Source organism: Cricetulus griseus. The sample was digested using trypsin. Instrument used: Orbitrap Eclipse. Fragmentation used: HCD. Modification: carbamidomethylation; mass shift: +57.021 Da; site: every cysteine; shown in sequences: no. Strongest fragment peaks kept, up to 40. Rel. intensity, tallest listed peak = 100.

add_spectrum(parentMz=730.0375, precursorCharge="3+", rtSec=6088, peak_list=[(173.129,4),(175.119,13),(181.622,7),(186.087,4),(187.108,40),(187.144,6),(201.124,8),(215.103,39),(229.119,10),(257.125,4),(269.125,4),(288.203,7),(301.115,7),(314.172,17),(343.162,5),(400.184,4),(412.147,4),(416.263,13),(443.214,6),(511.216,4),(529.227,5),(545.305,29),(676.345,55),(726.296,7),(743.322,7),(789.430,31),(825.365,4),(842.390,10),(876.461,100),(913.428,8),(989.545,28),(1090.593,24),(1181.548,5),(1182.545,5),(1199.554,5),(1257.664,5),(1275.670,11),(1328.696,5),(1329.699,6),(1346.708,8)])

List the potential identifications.
DVVENGEVAGQTLSLMEQLR
Confidence in the match: 0.99

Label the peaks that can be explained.
* 173.129 = internal LS-CO
* 175.119 = y1
* 186.087 = internal GQ
* 187.108 = a2
* 201.124 = internal LS
* 215.103 = b2
* 229.119 = internal VE
* 257.125 = internal AGQ
* 288.203 = y2
* 301.115 = internal ENG
* 314.172 = b3
* 343.162 = internal VEN
* 400.184 = internal VENG
* 416.263 = y3
* 443.214 = b4
* 545.305 = y4
* 676.345 = y5
* 726.296 = b7-NH3
* 743.322 = b7
* 789.430 = y6
* 825.365 = b8-NH3
* 842.390 = b8
* 876.461 = y7
* 913.428 = b9
* 989.545 = y8
* 1090.593 = y9
* 1181.548 = b12-H2O
* 1182.545 = b12-H2O 13C
* 1199.554 = b12
* 1257.664 = y11-H2O
* 1275.670 = y11
* 1328.696 = y12-H2O
* 1329.699 = y12-H2O 13C
* 1346.708 = y12